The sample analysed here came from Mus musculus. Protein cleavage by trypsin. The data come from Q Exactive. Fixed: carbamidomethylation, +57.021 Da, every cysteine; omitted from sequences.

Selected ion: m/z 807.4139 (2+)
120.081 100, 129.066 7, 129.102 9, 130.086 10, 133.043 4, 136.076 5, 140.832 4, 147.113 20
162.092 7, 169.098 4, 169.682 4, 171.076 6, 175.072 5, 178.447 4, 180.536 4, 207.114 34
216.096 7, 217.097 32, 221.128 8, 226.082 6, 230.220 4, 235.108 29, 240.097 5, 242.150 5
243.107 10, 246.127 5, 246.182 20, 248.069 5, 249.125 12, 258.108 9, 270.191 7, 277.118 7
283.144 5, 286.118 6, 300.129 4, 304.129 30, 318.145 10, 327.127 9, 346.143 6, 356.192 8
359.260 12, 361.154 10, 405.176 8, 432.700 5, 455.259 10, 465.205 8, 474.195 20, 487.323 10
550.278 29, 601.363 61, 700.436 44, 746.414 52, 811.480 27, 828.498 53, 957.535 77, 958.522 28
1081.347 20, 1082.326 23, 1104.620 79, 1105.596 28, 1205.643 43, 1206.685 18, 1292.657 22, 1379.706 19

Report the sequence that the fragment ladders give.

A precursor at m/z 807.4139 with charge 2+ means a neutral mass of 1612.813 Da.

y ions in order from the C-terminus, measured from water plus a proton (19.018):
y1 147.113: +128.095 = K
y2 246.182: +99.069 = V
y3 359.260: +113.078 = L/I
y4 487.323: +128.063 = Q
y5 601.363: +114.040 = N
y6 700.436: +99.073 = V
y7 828.498: +128.062 = Q
y8 957.535: +129.037 = E
y9 1104.620: +147.085 = F
Taking the last y ion from MH+ leaves 509.20 = residues not identified by this step

Putting the steps together: <gap 509.20>FEQVNQLVK. This is not a full sequence. Read L as L or I.

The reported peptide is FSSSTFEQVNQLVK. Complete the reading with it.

Gap 509.20 -> FSSST (509.212)
Peptide mass: 1612.810 Da (calculated).

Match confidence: 0.99
Peak annotations: 120.081: F immonium | 1104.620: y9 | 957.535: y8 | 601.363: y5 | 828.498: y7 | 700.436: y6 | 1205.643: y10 | 207.114: a2 | 217.097: b2-H2O | 304.129: b3-H2O | 235.108: b2 | 811.480: y7-NH3 | 246.182: y2 | 147.113: y1 | 1379.706: y12 | 359.260: y3 | 249.125: internal TF | 130.086: y1-NH3 | 487.323: y4 | 243.107: internal NQ | 455.259: internal VNQL | 129.102: y1-H2O | 258.108: internal EQ | 356.192: internal NQL | 405.176: internal FEQ | 221.128: internal TF-CO | 277.118: internal FE | 175.072: internal SS | 242.150: internal QL | 240.097: internal EQ-H2O